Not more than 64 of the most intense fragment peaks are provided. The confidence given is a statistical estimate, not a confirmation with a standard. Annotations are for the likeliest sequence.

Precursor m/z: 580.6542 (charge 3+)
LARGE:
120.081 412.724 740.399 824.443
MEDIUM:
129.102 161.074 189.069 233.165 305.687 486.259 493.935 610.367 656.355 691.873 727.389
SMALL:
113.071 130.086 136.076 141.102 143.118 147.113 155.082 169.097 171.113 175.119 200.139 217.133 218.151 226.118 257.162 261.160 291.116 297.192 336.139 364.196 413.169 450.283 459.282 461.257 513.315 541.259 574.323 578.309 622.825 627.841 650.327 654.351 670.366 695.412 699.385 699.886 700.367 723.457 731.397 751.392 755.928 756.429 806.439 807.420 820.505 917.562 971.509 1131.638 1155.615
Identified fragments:
| m/z | ion |
|---|---|
| 120.081 | F immonium |
| 129.102 | y(1)-H2O |
| 130.086 | y(1)-NH3 |
| 147.113 | y(1) |
| 200.139 | y(2)-H2O |
| 218.151 | y(2) |
| 226.118 | int PAG |
| 233.165 | a(2) |
| 261.160 | b(2) |
| 493.935 | y(16)(3+) |
| 578.309 | y(12)(2+) |
| 627.841 | y(13)(2+) |
| 654.351 | b(13)(2+) |
| 656.355 | y(14)(2+) |
| 691.873 | y(15)(2+) |
| 700.367 | y(8) |
| 731.397 | y(16)-H2O(2+) |
| 740.399 | y(16)(2+) |
| 1155.615 | y(12) |
Proposed peptides:
1) FIPAGVAIRDGIN(-nh3)GASAK, probability 70%

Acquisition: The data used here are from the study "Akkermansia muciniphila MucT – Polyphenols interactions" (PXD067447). The sample originates from Akkermansia muciniphila ATCC BAA-835. Experimental condition: strain: MucT (ATCC BAA-835); material: cells; medium: basal medium; treatment: vehicle control; time: 21 h. Proteins were digested with trypsin. Data were collected with HCD fragmentation on Orbitrap Exploris 480.